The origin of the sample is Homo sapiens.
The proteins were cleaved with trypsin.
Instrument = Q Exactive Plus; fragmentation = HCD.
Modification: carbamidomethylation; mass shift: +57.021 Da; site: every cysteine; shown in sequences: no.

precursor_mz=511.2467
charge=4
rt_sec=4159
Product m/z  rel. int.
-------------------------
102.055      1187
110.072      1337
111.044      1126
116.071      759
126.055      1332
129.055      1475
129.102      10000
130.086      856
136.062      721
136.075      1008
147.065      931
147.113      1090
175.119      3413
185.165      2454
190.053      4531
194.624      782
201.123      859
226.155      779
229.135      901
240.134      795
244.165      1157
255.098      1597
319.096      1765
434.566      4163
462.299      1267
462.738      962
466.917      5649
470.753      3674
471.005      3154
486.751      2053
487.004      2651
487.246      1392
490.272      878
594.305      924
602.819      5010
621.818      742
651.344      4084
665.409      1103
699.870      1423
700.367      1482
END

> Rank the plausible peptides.
[Acetyl]-M[Oxidation]EVKPPPGRPQPDS[Phospho]GRR [high, 99%]

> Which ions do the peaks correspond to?
- 102.055: immonium E
- 130.086: y3 3+
- 175.119: y1
- 190.053: b1
- 194.624: y3 2+
- 229.135: y4-H3PO4 2+
- 255.098: b2-CH4SO
- 319.096: b2
- 486.751: parent-H3PO4 4+
- 487.004: parent-H3PO4 4+ isotope
- 602.819: y11-H3PO4 2+
- 651.344: y12-H3PO4 2+
- 699.870: y13-H3PO4 2+
- 700.367: y13-H3PO4 2+ isotope